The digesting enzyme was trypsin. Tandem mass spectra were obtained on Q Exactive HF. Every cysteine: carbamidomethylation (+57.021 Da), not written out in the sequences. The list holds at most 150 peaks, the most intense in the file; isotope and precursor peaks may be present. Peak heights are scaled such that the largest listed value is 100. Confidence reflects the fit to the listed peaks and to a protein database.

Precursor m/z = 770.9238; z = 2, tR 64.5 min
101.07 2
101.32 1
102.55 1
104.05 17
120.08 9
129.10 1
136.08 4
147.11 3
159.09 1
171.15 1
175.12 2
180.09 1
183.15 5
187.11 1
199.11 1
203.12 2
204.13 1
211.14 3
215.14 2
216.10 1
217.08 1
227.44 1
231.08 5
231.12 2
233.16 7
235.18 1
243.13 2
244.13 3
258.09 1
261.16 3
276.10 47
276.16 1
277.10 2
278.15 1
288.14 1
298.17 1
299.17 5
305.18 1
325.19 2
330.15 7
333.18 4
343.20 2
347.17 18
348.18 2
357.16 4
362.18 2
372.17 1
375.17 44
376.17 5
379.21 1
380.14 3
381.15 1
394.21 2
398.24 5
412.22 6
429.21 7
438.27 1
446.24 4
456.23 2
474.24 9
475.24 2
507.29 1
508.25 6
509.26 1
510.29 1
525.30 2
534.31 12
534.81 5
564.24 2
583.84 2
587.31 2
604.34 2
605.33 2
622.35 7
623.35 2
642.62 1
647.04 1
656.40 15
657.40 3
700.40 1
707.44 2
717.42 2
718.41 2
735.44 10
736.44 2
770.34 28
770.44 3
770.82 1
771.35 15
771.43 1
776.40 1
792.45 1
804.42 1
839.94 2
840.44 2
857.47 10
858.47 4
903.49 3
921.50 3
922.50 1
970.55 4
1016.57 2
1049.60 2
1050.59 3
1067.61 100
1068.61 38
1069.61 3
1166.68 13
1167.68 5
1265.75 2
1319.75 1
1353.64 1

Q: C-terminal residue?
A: The residue is lysine (K).

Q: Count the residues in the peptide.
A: Its length is 15 residues.

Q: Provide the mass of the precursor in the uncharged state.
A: 1539.833 Da, the result of (m/z minus 1.00728) times 2.

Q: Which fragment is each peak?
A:
| m/z | ion |
|---|---|
| 147.11 | y1 +K |
| 276.16 | y2 +E |
| 333.18 | y3 +G |
| 656.40 | y6 +PLI |
| 857.47 | y8 +SN |
| 970.55 | y9 +I |
| 1067.61 | y10 +P |
| 534.31 | y10(2+) |
| 1166.68 | y11 +V |
| 583.84 | y11(2+) |
| 1265.75 | y12 +V |
| 276.10 | b3 +SGM |
| 375.17 | b4 +V |
| 474.24 | b5 +V |
| 129.10 | y1-H2O |
| 1049.60 | y10-H2O |
| 1050.59 | y10-NH3 |
| 525.30 | y10-H2O(2+) |
| 718.41 | y14-H2O(2+) |
| 258.09 | b3-H2O |
| 357.16 | b4-H2O |
| 456.23 | b5-H2O |
| 347.17 | a4 |
| 446.24 | a5 |
| 183.15 | internal PI-CO |
| 203.12 | internal MV-CO |
| 211.14 | internal PI |
| 231.12 | internal MV |
| 288.14 | internal GMV |
| 298.17 | internal PIS |
| 325.19 | internal NPL |
| 412.22 | internal PISN |
| 438.27 | internal NPLI |
| 510.29 | internal PLIGE |
| 622.35 | internal PISNPL |
| 104.05 | Imm-M |
| 277.10 | b3+i |
| 348.18 | a4+i |
| 376.17 | b4+i |
| 475.24 | b5+i |
| 534.81 | y10(2+)+i |
| 623.35 | internal PISNPL+i |
| 657.40 | y6+i |
| 858.47 | y8+i |
| 1068.61 | y10+i |
| 1069.61 | y10+2i |
| 1167.68 | y11+i |

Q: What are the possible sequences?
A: SGMVVPISNPLIGEK
Estimated probability: 98%
Not ruled out: n/a

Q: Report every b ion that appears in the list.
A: b3, b4 and b5.

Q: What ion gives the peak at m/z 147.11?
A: m/z 147.11, ion y1, the last residue (K), charge 1+.

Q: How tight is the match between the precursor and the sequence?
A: The deviation from the calculated m/z of 770.9238 is 0.0 ppm.